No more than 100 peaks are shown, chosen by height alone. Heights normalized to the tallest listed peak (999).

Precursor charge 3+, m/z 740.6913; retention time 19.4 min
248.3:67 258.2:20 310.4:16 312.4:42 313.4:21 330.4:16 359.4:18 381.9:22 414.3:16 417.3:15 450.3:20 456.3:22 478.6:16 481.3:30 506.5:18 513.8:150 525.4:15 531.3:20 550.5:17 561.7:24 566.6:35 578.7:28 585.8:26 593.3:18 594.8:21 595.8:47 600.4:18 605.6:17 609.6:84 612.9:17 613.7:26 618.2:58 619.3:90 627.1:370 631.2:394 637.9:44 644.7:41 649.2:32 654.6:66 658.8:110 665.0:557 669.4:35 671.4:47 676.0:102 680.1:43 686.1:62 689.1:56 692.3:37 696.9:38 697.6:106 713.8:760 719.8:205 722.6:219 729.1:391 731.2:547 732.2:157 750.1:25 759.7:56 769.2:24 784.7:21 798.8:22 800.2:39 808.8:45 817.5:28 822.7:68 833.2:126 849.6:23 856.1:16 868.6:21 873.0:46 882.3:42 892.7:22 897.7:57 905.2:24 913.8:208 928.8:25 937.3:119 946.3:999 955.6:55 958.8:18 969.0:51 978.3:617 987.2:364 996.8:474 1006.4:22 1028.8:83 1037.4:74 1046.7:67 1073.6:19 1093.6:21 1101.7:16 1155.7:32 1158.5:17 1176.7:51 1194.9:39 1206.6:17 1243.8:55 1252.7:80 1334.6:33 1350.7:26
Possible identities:
1. EVTPEM[+15.9949]FSKEAGHRVEETK (0.99)
PTMs: oxidation on M6 | Monoisotopic mass: 2219.0528 Da | Mass error: -0.3 ppm | Backbone bonds with an ion: 9 of 18 | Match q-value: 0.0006 | Precursor neutral mass: 2219.052 Da | Order not fixed by the main ion series: M6-K9, G12-E17, T18-K19
Assigned peaks:
  248.3 y(2) +TK
  955.6 y(8)
  513.8 y(9)(2+) +A
  1155.7 y(10) +E
  833.2 y(14)(2+)
  897.7 y(15)(2+) +E
  946.3 y(16)(2+) +P
  631.2 y(16)(3+)
  996.8 y(17)(2+) +T
  665.0 y(17)(3+)
  697.6 y(18)(3+) +V
  987.2 b(17)(2+)
  609.6 b(16)-H2O(3+) or b(16)-NH3(3+)
  658.8 y(17)-H2O(3+) or b(17)(3+)
  1028.8 b(18)-H2O(2+) or b(18)-NH3(2+)

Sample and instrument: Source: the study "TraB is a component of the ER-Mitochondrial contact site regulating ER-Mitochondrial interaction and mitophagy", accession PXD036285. Sampled organism(s): Arabidopsis thaliana. Conditions of this sample: material: cell suspension culture; strain: PSB-D. The protease used was trypsin. Instrument used: LTQ Orbitrap Velos. The fragment scans are low resolution (about ±0.5 m/z).